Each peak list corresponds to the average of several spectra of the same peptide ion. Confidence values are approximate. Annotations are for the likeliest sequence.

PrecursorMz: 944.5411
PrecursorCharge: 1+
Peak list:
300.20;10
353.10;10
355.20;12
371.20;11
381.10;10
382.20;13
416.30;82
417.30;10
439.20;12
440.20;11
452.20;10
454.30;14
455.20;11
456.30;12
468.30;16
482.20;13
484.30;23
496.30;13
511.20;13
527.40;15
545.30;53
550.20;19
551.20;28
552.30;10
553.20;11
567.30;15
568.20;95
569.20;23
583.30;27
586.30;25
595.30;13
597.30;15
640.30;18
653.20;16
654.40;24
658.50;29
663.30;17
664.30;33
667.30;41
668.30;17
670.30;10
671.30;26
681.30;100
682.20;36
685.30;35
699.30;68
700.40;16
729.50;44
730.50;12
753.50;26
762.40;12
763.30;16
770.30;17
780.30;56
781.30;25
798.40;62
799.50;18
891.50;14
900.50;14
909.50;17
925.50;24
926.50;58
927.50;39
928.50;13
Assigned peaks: 416.30 y4 | 545.30 y5 +E | 658.50 y6 +I | 729.50 y7 +A | 586.30 b6 | 699.30 b7 +L | 798.40 b8 +V | 382.20 b4-H2O | 511.20 b5-H2O | 568.20 b6-H2O | 681.30 b7-H2O | 780.30 b8-H2O | 926.50 precursor-H2O | 417.30 y4 isotope | 569.20 b6-H2O isotope | 682.20 b7-H2O isotope | 700.40 b7 isotope | 730.50 y7 isotope | 781.30 b8-H2O isotope | 799.50 b8 isotope
Interpretation: SQAIEGLVK (99%)
Matched intensity: 52%
Cleavages seen: 7 of 8
Species: Escherichia coli

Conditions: Biological source: Escherichia coli. Acquired with CID fragmentation. Fragment m/z values are accurate only to about 0.5.